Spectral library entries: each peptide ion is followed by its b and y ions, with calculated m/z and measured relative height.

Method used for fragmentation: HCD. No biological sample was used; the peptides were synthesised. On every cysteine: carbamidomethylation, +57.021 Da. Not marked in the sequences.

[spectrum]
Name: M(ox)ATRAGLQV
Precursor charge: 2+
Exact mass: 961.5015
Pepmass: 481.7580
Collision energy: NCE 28
|Peak m/z|int|label|
|:---|:---|:---|
|118.086|200|y1+|
|219.080|200|b2+|
|246.145|120|y2+|
|302.647|90|b6++|
|320.127|20|b3+|
|359.189|120|b7++|
|423.219|280|b8++|
|476.229|50|b4+|
|547.266|50|b5+|
|604.287|280|b6+|
|643.389|60|y6+|
|717.371|1000|b7+|
|744.436|220|y7+|
|815.473|100|y8+|
|845.430|310|b8+|

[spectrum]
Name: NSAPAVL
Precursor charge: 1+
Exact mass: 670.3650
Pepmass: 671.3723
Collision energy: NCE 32
|Peak m/z|int|label|
|:---|:---|:---|
|202.082|320|b2+|
|231.170|280|y2+|
|273.119|310|b3+|
|302.207|50|y3+|
|370.172|50|b4+|
|399.260|1000|y4+|
|441.209|100|b5+|
|470.297|70|y5+|
|540.278|70|b6+|

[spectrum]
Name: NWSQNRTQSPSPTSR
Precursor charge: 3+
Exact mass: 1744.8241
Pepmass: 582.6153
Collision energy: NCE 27
|Peak m/z|int|label|
|:---|:---|:---|
|301.130|130|b2+|
|322.672|60|y6++|
|366.188|10|y7++|
|388.162|10|b3+|
|460.251|40|y4+|
|547.283|20|y5+|
|551.755|20|b9++|
|558.791|20|y10++|
|615.813|60|y11++|
|644.336|130|y6+|
|679.842|130|y12++|
|723.358|1000|y13++|
|731.368|70|y7+|
|816.398|20|y14++|
|859.427|10|y8+|
|1102.502|10|b9+|

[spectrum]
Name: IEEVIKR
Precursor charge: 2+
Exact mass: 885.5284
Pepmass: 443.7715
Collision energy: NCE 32
|Peak m/z|int|label|
|:---|:---|:---|
|175.119|1000|y1+|
|243.134|70|b2+|
|303.214|450|y2+|
|322.708|180|y5++|
|372.177|20|b3+|
|387.229|30|y6++|
|416.298|1000|y3+|
|471.245|420|b4+|
|515.366|70|y4+|
|644.409|790|y5+|
|773.452|180|y6+|

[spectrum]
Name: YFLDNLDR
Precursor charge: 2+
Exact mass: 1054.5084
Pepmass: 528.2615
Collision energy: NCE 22
|Peak m/z|int|label|
|:---|:---|:---|
|175.119|30|y1+|
|290.146|30|y2+|
|311.139|510|b2+|
|373.196|50|y6++|
|403.230|20|y3+|
|424.223|60|b3+|
|446.730|50|y7++|
|517.273|80|y4+|
|539.250|30|b4+|
|632.300|310|y5+|
|745.384|1000|y6+|
|892.452|130|y7+|

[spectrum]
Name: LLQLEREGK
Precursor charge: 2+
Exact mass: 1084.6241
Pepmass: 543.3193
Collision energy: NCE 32
|Peak m/z|int|label|
|:---|:---|:---|
|147.113|50|y1+|
|204.134|140|y2+|
|227.175|290|b2+|
|333.177|20|y3+|
|355.234|170|b3+|
|430.235|360|y7++|
|468.318|20|b4+|
|486.777|480|y8++|
|489.278|130|y4+|
|618.321|290|y5+|
|731.405|770|y6+|
|753.462|30|b6+|
|859.463|1000|y7+|
|882.504|90|b7+|
|939.526|40|b8+|
|972.547|140|y8+|

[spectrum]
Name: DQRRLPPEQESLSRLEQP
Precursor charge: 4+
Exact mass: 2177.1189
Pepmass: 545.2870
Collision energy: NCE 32
|Peak m/z|int|label|
|:---|:---|:---|
|116.071|990|y1+|
|244.093|20|b2+|
|244.129|20|y2+|
|278.651|10|b4++|
|335.193|40|b5++|
|383.720|90|b6++|
|417.214|10|b10+++|
|432.246|20|b7++|
|446.225|20|b11+++|
|496.767|360|b8++|
|556.295|10|b4+|
|560.797|270|b9++|
|564.964|130|b14+++|
|602.659|50|b15+++|
|625.318|250|b10++|
|642.357|20|y5+|
|645.673|830|b16+++|
|668.834|200|b11++|
|688.359|1000|b17+++|
|725.376|30|b12++|
|729.389|60|y6+|
|842.473|30|y7+|
|929.505|10|y8+|

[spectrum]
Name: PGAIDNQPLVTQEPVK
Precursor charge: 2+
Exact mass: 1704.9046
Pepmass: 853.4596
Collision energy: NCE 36
|Peak m/z|int|label|
|:---|:---|:---|
|147.113|190|y1+|
|155.081|390|b2+|
|226.119|1000|b3+|
|246.181|70|y2+|
|339.203|240|b4+|
|343.234|660|y3+|
|454.230|430|b5+|
|472.277|130|y4+|
|568.273|160|b6+|
|600.335|100|y5+|
|684.362|10|y12++|
|696.331|240|b7+|
|701.383|480|y6+|
|793.384|20|b8+|
|800.451|180|y7+|
|906.468|70|b9+|
|913.535|80|y8+|
|1005.536|70|b10+|
|1010.588|900|y9+|
|1138.647|50|y10+|
|1252.690|100|y11+|
|1367.717|120|y12+|
|1480.801|10|y13+|

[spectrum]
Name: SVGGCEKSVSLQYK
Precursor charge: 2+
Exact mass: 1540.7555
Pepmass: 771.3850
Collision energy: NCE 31
|Peak m/z|int|label|
|:---|:---|:---|
|147.113|350|y1+|
|187.108|250|b2+|
|244.129|40|b3+|
|301.151|50|b4+|
|310.176|790|y2+|
|438.235|210|y3+|
|461.181|70|b5+|
|476.777|30|y8++|
|551.319|110|y4+|
|552.771|30|b11++|
|590.224|60|b6+|
|616.801|40|b12++|
|621.313|130|y10++|
|638.351|270|y5+|
|649.824|180|y11++|
|678.335|1000|y12++|
|718.319|170|b7+|
|727.869|180|y13++|
|737.419|140|y6+|
|805.351|180|b8+|
|824.451|400|y7+|
|904.419|130|b9+|
|952.546|270|y8+|
|991.451|120|b10+|
|1081.589|150|y9+|
|1104.535|140|b11+|
|1232.594|210|b12+|
|1241.620|40|y10+|
|1298.641|40|y11+|
|1355.662|290|y12+|
|1395.657|30|b13+|

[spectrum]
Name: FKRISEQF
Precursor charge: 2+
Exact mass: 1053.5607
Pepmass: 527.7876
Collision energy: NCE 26
|Peak m/z|int|label|
|:---|:---|:---|
|166.086|190|y1+|
|276.171|40|b2+|
|294.145|110|y2+|
|381.219|70|b6++|
|423.187|20|y3+|
|432.272|70|b3+|
|445.248|1000|b7++|
|454.253|210|y7++|
|545.356|60|b4+|
|623.304|20|y5+|
|632.388|80|b5+|
|761.430|320|b6+|
|779.405|160|y6+|
|889.489|240|b7+|
|907.500|60|y7+|

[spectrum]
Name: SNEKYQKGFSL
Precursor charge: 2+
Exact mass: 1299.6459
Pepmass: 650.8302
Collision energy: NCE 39
|Peak m/z|int|label|
|:---|:---|:---|
|132.102|290|y1+|
|202.082|1000|b2+|
|219.134|600|y2+|
|331.125|260|b3+|
|439.722|10|b7++|
|459.220|170|b4+|
|468.233|60|b8++|
|485.771|40|y8++|
|541.767|30|b9++|
|551.319|450|y5+|
|585.283|20|b10++|
|622.283|220|b5+|
|679.377|70|y6+|
|750.342|100|b6+|
|842.441|140|y7+|
|878.437|20|b7+|
|935.458|40|b8+|
|970.536|90|y8+|
|1082.526|20|b9+|
|1099.578|30|y9+|

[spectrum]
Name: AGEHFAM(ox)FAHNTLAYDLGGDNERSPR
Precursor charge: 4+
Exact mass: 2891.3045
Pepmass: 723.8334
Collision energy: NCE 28
|Peak m/z|int|label|
|:---|:---|:---|
|258.156|111|y4++|
|272.172|56|y2+|
|379.699|389|y6++|
|395.167|333|b4+|
|494.234|56|y9++|
|542.236|222|b5+|
|550.776|944|y10++|
|558.240|222|b10++|
|608.289|167|y11++|
|613.273|111|b6+|
|615.261|222|b11++|
|638.973|278|y17+++|
|665.785|167|b12++|
|689.821|444|y12++|
|711.675|111|y19+++|
|722.327|111|b13++|
|725.339|944|y13++|
|757.846|167|b14++|
|760.308|111|b7+|
|781.882|611|y14++|
|784.366|278|y21+++|
|832.405|778|y15++|
|833.389|667|y22+++|
|873.417|56|y7+|
|879.075|111|y23+++|
|889.427|1000|y16++|
|896.891|111|b16++|
|907.377|111|b8+|
|957.956|278|y17++|
|978.414|222|b9+|